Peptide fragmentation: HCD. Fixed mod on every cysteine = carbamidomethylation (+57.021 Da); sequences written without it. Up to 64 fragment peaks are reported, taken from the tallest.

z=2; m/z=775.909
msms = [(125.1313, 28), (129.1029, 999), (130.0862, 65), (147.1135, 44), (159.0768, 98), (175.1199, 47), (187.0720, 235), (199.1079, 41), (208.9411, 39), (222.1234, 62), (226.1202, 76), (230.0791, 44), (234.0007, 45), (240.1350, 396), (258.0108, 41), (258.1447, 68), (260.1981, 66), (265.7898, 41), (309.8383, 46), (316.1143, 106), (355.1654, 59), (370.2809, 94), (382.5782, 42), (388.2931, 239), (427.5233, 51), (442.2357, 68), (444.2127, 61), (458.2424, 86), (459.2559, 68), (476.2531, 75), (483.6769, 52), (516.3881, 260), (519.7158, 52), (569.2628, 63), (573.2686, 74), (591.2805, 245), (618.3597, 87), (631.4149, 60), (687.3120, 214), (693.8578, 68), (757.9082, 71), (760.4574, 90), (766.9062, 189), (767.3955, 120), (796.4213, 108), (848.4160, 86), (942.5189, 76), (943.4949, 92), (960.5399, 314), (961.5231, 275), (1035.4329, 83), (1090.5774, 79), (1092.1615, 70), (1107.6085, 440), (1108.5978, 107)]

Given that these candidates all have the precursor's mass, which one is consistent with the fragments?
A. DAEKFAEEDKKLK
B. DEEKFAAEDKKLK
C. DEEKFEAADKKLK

Answer: A
Looking at matched b and y ions, we get 14 for A, 7 for B and 6 for C.

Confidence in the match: very strong, 99%
Identified fragments:
y1+: 147.11
y2+: 260.20
y3+: 388.29
y4+: 516.39
y5+: 631.41
y6+: 760.46
y8+: 960.54
y9+: 1107.61
y10++: 618.36
b2+: 187.07
b3+: 316.11
b4+: 444.21
b5+: 591.28
b9+: 1035.43
y1-H2O+: 129.10
y1-NH3+: 130.09
y3-H2O+: 370.28
y9-NH3+: 1090.58
b5-H2O+: 573.27
b12-H2O++: 693.86
a2+: 159.08
prec-H2O++: 766.91
prec-NH3++: 767.40
int(EK-H2O): 240.14
int(EK): 258.14
int(AEKF): 476.25